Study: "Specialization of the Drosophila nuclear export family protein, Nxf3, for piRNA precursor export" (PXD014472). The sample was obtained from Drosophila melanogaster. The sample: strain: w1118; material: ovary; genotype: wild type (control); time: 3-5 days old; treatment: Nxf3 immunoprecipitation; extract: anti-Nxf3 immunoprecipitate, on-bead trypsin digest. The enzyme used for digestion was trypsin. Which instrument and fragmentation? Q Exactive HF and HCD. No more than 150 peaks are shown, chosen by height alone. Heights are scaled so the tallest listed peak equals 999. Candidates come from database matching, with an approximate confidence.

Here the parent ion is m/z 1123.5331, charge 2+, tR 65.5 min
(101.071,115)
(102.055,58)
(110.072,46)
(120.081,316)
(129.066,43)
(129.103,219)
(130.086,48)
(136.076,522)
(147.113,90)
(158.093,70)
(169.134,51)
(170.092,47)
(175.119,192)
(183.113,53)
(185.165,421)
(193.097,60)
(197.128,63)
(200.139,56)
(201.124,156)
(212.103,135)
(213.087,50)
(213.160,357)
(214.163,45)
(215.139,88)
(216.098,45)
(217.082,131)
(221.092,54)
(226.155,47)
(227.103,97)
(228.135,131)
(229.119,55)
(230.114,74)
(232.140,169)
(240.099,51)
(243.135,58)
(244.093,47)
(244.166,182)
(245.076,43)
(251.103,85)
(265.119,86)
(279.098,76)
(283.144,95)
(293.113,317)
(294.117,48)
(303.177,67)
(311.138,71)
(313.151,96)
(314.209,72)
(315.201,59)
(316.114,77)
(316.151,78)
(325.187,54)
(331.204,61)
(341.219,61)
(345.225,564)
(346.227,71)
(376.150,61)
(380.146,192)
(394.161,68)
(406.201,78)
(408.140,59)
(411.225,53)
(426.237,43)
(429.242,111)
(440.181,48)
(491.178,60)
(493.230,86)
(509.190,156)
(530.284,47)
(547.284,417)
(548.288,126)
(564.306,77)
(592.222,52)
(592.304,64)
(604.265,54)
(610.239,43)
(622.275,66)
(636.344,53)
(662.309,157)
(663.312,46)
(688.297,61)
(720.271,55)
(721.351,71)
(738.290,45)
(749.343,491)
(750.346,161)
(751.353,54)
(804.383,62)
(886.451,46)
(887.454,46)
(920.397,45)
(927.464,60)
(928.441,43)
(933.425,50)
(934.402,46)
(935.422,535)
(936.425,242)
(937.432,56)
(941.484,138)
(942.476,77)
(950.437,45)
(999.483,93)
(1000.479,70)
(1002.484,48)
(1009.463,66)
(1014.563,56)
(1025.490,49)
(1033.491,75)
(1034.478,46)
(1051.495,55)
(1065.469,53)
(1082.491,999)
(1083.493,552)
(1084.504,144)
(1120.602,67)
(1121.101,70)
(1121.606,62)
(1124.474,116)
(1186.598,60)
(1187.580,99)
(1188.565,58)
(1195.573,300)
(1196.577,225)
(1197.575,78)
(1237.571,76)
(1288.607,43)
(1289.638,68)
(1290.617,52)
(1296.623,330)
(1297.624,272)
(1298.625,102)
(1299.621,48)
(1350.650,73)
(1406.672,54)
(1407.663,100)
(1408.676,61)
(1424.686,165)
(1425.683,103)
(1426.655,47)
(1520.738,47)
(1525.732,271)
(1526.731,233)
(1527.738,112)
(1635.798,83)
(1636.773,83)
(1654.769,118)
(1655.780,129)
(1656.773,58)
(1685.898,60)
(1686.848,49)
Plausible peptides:
1) LVTDYETQTIFWSDSDLGR (confident, 99%)
Mods: none
Chemical formula: C100H148N24O35
Calculated mass: 2245.0539 Da
Precursor mass error: -1.0 ppm
Matched intensity: 71%
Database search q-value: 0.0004
Order taken from the database: L1-V2, D4-Y5, S15-D16
Fragment matches: immonium Q 101.071; immonium E 102.055; immonium F 120.081; immonium Y 136.076; y1-NH3 158.093; y1 175.119; int VT-H2O 183.113; a2 185.165; int TI-H2O 197.128; int VT 201.124; int TQ-H2O 212.103; b2 213.160; b2 13C 214.163; int TI 215.139; int TD 217.082; int DL 229.119; int TQ 230.114; y2 232.140; int DY-CO 251.103; int YE-CO 265.119; int DY 279.098; int YE 293.113; int YE 13C 294.117; b3 314.209; int VTD 316.151; y3 345.225; y3 13C 346.227; int YET-H2O 376.150; int TDY 380.146; int YET 394.161; int DYE 408.140; b4-H2O 411.225; int TDYE 509.190; y5 547.284; int TIFW 548.288; a5 564.306; b5 592.304; y6 662.309; y6 13C 663.312; y7 749.343; y7 13C 750.346; y7 13C2 751.353; b7-H2O 804.383; b8-NH3 933.425; y8 935.422; y8 13C 936.425; y8 13C2 937.432; b9-H2O 1033.491; b9-NH3 1034.478; b9 1051.495; y9-NH3 1065.469; y9 1082.491; y9 13C 1083.493; y9 13C2 1084.504; y10 1195.573; y10 13C 1196.577; y10 13C2 1197.575; y11 1296.623; y11 13C 1297.624; y11 13C2 1298.625; y11 13C3 1299.621; y12-H2O 1406.672; y12-NH3 1407.663; y12-NH3 13C 1408.676; y12 1424.686; y12 13C 1425.683; y13 1525.732; y13 13C 1526.731; y13 13C2 1527.738; y14-H2O 1636.773; y14 1654.769; y14 13C 1655.780; y14 13C2 1656.773